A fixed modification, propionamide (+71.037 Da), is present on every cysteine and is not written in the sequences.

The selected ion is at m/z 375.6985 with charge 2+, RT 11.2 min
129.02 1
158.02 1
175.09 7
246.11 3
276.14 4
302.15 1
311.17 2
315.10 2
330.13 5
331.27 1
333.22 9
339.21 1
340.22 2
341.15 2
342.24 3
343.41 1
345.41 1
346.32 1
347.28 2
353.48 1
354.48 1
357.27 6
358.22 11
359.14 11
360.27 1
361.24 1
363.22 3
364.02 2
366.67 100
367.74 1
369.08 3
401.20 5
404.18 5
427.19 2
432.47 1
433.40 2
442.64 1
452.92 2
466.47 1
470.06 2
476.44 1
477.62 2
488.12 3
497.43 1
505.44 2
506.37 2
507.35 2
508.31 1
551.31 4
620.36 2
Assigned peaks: y1 +R = 175.09 | y2 +A = 246.11 | y3 +S = 333.22 | y4 +A = 404.18 | y5 +F = 551.31 | y5^2 = 276.14 | b3-NH3 = 330.13 | b4-NH3 = 401.20 | b5-NH3 = 488.12 | p-H2O^2 = 366.67
Peptide call: QAFASAR
Confidence in the match: 0.99
Modified residues: none | Monoisotopic mass: 749.3820 Da | Precursor mass error: +0.5 ppm | Intensity explained: 63% | Bond coverage: 5 of 6 | Neutral mass: 749.382 Da

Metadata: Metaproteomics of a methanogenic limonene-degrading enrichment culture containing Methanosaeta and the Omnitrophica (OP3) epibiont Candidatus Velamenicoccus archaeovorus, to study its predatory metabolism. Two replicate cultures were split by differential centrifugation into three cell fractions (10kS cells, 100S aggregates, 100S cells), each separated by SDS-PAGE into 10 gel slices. Experimental condition: run type: fraction series; organism: Methanosaeta and Candidatus Velamenicoccus archaeovorus (enrichment culture); material: cells; medium: methanogenic medium with limonene as carbon source; fraction: gel slice 10. Proteolysis was carried out with trypsin. These are CID spectra acquired on LTQ Orbitrap Velos. The fragment scans are low resolution (about ±0.5 m/z).